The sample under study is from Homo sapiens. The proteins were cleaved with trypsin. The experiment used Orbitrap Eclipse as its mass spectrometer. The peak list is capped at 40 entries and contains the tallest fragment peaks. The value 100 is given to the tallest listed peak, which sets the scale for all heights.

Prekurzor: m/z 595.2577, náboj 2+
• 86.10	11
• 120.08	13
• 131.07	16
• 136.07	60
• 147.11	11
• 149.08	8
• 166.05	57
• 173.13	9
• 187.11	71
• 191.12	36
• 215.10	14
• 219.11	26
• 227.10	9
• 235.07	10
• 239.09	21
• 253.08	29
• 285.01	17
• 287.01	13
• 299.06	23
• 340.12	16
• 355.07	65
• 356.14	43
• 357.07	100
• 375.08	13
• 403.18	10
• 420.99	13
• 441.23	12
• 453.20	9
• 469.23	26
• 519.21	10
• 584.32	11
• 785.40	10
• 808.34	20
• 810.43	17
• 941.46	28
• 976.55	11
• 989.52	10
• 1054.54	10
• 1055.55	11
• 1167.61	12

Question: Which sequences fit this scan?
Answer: AFYPEEISSM(+15.99)
How sure: confident

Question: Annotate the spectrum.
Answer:
ion	m/z
immonium Y	136.07
y1	166.05
internal PEE	356.14
a2	191.12
y2	253.08
internal PEEI	469.23
b2	219.11
y7	808.34
y3	340.12
immonium F	120.08
immonium L/I	86.10
y2-H2O	235.07
internal YPEE	519.21
y4	453.20

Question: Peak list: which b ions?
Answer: b2.

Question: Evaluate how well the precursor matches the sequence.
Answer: The calculated m/z comes out at 595.2577, for an error of 0.0 ppm.

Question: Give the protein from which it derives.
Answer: Heat shock 70 kDa protein 1-like (HSPA1L, P34931), residues 115 to 124; the same sequence is also encoded elsewhere (other genes: 1).